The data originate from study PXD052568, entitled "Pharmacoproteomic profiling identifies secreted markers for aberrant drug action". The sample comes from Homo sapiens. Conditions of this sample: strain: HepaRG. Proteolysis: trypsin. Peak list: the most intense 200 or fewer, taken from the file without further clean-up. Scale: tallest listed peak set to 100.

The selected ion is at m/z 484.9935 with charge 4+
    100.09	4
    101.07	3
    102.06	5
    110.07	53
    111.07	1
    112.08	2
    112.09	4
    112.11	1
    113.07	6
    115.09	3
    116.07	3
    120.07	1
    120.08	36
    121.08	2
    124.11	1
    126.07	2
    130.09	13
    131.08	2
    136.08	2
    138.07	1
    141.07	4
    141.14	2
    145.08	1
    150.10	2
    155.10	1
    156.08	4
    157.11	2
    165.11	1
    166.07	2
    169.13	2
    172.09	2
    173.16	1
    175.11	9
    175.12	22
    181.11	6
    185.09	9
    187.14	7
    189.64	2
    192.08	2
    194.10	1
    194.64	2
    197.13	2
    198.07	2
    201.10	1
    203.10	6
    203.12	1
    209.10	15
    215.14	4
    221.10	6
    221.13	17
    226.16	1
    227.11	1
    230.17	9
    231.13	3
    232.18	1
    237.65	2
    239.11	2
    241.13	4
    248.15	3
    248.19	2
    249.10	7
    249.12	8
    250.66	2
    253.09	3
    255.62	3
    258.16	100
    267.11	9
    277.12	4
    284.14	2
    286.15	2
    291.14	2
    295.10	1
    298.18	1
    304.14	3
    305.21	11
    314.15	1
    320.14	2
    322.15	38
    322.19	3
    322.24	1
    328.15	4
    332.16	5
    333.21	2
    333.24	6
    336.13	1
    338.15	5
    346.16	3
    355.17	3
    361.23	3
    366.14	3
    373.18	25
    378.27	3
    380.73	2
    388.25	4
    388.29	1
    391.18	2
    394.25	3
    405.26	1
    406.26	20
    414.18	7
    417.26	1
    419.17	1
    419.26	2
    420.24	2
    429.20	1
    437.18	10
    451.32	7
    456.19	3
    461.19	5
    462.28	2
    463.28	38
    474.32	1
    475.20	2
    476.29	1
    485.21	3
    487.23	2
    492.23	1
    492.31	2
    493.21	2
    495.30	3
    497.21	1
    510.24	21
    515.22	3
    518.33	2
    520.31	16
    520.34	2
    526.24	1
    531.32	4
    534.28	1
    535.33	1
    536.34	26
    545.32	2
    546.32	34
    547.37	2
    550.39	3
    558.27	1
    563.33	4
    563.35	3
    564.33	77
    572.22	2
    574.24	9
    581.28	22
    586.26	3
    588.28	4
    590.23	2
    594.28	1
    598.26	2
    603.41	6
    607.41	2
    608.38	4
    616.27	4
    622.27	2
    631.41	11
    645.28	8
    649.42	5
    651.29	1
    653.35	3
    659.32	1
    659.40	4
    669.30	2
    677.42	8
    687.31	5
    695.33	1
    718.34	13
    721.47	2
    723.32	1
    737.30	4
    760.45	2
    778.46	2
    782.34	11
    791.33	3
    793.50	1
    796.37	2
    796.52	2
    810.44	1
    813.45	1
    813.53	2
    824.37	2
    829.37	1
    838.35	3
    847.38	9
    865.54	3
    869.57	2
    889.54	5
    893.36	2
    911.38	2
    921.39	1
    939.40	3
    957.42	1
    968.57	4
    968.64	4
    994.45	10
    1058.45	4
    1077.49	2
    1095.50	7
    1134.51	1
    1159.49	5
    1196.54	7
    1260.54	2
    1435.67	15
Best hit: [TMTpro]-TGTITTFEHAHN[Deamidated]M[Oxidation]R [high, 99%]
Modified residues: a TMTpro tag on the N-terminus, deamidation on N12 and oxidation on M13 | Mass error: +0.8 ppm | Explained intensity: 69% | Bonds covered: 13 of 13 | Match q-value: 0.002 | Protein: Elongation factor 2 (EEF2, P13639) | Protein's organism: Homo sapiens | Precursor neutral mass: 1935.945 Da | Residues the ladder does not order: none
Ions assigned:
102.06 imm E
110.07 imm H
111.07 imm H isotope
112.09 imm R-NH3
120.08 imm F
121.08 imm F isotope
157.11 y(1)-H2O
175.11 int. TT-CO
175.12 y(1)
181.11 int. HA-CO
185.09 int. TT-H2O
187.14 int. TI-CO
192.08 y(4)+++
197.13 int. TI-H2O
203.10 int. TT
209.10 int. HA
215.14 int. TI
221.13 int. TF-CO
239.11 int. EH-CO
249.10 int. EH-H2O
249.12 int. TF
253.09 int. HN[Deamidated]
258.16 y(2)-CH4SO
267.11 int. EH
277.12 int. FE
304.14 y(2)-H2O
305.21 cleaved tag
320.14 int. EHA-H2O
322.15 y(2)
338.15 int. EHA
346.16 int. HAH
373.18 y(3)-CH4SO
378.27 a(1)
406.26 b(1)
414.18 int. FEH
419.17 y(3)-H2O
437.18 y(3)
456.19 y(7)++
461.19 int. HAHN[Deamidated]
463.28 b(2)
475.20 int. EHAH
485.21 int. FEHA
492.23 y(12)+++
510.24 y(4)-CH4SO
515.22 int. TFEH
536.34 a(3)
546.32 b(3)-H2O
564.33 b(3)
574.24 y(4)
581.28 y(5)-CH4SO
645.28 y(5)
649.42 a(4)
659.40 b(4)-H2O
677.42 b(4)
718.34 y(6)-CH4SO
760.45 b(5)-H2O
778.46 b(5)
782.34 y(6)
847.38 y(7)-CH4SO
893.36 y(7)-H2O
911.38 y(7)
994.45 y(8)-CH4SO
1058.45 y(8)
1095.50 y(9)-CH4SO
1159.49 y(9)
1196.54 y(10)-CH4SO
1260.54 y(10)